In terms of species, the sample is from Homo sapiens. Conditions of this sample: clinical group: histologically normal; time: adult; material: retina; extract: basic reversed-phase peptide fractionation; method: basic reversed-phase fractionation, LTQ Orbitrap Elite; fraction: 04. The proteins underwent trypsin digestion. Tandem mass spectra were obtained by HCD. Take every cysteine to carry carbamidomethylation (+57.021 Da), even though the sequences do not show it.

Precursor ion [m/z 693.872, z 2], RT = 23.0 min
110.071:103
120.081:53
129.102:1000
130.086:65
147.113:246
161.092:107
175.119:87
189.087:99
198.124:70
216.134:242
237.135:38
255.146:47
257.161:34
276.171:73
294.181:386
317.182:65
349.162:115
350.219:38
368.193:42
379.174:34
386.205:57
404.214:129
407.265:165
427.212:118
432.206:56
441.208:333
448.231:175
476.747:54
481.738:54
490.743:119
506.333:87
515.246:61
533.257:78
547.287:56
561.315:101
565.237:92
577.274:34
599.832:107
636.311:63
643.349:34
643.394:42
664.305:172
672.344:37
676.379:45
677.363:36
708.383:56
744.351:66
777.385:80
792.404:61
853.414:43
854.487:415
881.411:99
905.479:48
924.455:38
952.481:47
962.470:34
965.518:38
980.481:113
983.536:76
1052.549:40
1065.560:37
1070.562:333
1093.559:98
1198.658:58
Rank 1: TSKSEPNHVIFK [near certain, 99%]
Chemical formula: C62H99N17O19
Calculated mass: 1385.7303 Da
Share of listed intensity explained: 84%
Species: Homo sapiens
Residues whose order the peaks leave open: P6-N7
Explained peaks: 129.102 [y1-H2O] | 854.487 [y7] | 294.181 [y2] | 1070.562 [y9] | 441.208 [b8 2+] | 147.113 [y1] | 216.134 [int(SK)] | 448.231 [int(PNHV)] | 407.265 [y3] | 404.214 [b4] | 490.743 [b9 2+] | 349.162 [int(PNH)] | 980.481 [b9] | 599.832 [y10 2+] | 161.092 [a2] | 110.071 [Imm-H] | 561.315 [int(PNHVI)] | 881.411 [b8] | 189.087 [b2] | 1093.559 [b10] | 506.333 [y4] | 533.257 [b5] | 983.536 [y8] | 276.171 [y2-H2O] | 198.124 [int(SK-H2O)] | 744.351 [b7] | 130.086 [y1-NH3] | 317.182 [b3] | 515.246 [b5-H2O] | 1198.658 [y10] | 386.205 [b4-H2O] | 547.287 [b10 2+] | 708.383 [int(PNHVIF)] | 432.206 [b8-H2O 2+] | 481.738 [b9-H2O 2+] | 120.081 [Imm-F] | 952.481 [a9] | 853.414 [a8] | 643.394 [y5] | 1052.549 [y9-H2O] | 237.135 [int(HV)] | 965.518 [y8-H2O] | 350.219 [int(HVI)] | 643.349 [y11 2+] | 962.470 [b9-H2O]